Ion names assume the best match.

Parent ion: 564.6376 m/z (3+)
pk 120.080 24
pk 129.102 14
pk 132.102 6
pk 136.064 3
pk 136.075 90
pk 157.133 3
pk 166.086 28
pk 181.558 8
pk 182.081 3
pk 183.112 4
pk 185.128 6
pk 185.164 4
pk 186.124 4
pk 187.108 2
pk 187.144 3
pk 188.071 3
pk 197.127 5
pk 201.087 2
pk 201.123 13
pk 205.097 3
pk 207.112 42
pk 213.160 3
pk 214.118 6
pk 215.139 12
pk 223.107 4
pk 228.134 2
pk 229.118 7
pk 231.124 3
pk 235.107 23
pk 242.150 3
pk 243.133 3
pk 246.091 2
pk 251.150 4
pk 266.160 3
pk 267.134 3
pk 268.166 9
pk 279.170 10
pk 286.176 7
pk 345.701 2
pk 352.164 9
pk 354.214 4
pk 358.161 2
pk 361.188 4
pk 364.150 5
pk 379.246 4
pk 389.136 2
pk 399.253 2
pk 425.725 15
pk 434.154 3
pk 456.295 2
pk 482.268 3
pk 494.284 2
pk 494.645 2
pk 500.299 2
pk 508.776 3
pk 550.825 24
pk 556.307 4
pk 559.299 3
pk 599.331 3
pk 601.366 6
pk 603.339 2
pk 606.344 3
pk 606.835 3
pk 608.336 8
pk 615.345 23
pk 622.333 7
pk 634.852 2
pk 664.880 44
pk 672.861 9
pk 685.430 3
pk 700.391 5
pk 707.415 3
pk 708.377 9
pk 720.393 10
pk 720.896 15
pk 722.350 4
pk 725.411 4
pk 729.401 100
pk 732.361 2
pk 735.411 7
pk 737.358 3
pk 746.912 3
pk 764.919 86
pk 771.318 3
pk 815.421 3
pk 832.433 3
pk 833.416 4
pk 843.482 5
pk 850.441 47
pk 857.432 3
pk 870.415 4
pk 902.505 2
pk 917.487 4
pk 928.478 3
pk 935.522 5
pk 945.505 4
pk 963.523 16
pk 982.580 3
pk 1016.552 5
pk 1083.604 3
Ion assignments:
y1	132.102
immonium Y	136.075
int. AL-CO	157.133
int. AL	185.128
int. AE	201.087
int. EV-CO	201.123
a2	207.112
int. EV	229.118
b2	235.107
y2-H2O	243.133
int. EVE	358.161
b3	364.150
y8++	500.299
y9++	550.825
y5	601.366
y10-H2O++	606.344
y10-NH3++	606.835
y10++	615.345
y11++	664.880
y12-H2O++	720.393
y12-H2O++ iso1	720.896
y12++	729.401
y13++	764.919
y9-NH3	1083.604
Candidate: YAEVETRIEALREL
P(correct): 99%
Other possibilities: none close
Formula: C74H122N20O25
Precursor mass error: +1.2 ppm
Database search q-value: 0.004
Protein: Exocyst complex component 2 (EXOC2, Q96KP1)

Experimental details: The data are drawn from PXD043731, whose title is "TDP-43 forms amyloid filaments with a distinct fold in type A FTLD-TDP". Sample organism: Homo sapiens. Sarkosyl-insoluble, pronase-treated TDP-43 filaments dissolved in HFIP, reduced, alkylated, chymotrypsin-digested, STAGE-tip fractionated; nanoLC C18 (HSS T3) on Orbitrap Eclipse, DDA HCD MS2. The peptides result from digestion with chymotrypsin. Spectra from Orbitrap Eclipse, fragmentation method HCD.